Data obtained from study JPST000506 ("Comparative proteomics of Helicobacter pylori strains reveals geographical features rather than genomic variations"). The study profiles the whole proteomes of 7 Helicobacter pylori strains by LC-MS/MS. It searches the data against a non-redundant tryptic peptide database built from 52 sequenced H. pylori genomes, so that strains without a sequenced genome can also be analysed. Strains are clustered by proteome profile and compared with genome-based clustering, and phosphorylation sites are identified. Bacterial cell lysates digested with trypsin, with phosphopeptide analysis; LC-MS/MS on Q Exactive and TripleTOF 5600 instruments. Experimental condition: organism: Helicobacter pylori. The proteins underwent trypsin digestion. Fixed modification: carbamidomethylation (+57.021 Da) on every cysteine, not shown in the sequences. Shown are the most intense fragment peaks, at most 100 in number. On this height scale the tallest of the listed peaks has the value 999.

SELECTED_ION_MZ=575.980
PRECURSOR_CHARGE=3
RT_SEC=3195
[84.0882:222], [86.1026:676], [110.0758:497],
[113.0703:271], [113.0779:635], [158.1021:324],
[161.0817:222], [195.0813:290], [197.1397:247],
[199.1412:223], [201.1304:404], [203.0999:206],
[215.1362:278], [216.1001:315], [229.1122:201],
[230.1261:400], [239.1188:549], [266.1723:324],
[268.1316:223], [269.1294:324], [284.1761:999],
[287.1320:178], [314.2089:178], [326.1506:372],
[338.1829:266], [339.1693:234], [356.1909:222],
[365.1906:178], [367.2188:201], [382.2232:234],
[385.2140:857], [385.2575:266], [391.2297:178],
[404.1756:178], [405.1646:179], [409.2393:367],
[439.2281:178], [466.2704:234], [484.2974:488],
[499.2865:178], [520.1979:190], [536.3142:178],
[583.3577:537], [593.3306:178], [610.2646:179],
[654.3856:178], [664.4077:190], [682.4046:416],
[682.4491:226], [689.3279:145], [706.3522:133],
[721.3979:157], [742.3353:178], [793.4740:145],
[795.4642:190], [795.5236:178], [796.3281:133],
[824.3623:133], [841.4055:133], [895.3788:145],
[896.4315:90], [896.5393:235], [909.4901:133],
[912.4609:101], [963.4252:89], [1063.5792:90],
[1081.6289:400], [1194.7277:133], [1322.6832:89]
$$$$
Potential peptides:
#1 GMNTQLNATIVVVTHK (prob. 99%)
PTMs: none | Molecular formula: C74H128N22O23S | Monoisotopic mass: 1724.9243 Da | Share of listed intensity explained: 35% | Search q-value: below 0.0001 | Neutral mass: 1724.918 Da | Order not fixed by the main ion series: G1-T4, N7-A8, H15-K16
Explained peaks: {"269.1294": "int NAT-H2O", "284.1761": "y(2)", "287.1320": "int NAT", "314.2089": "int TIV", "338.1829": "int VTH", "356.1909": "int QLN", "367.2188": "y(3)-H2O", "385.2140": "y(3)", "404.1756": "b(4)", "466.2704": "y(4)-H2O", "484.2974": "y(4)", "583.3577": "y(5)", "664.4077": "y(6)-H2O", "682.4046": "y(6)", "742.3353": "b(7)-NH3", "795.5236": "y(7)", "896.5393": "y(8)", "1081.6289": "y(10)", "1194.7277": "y(11)"}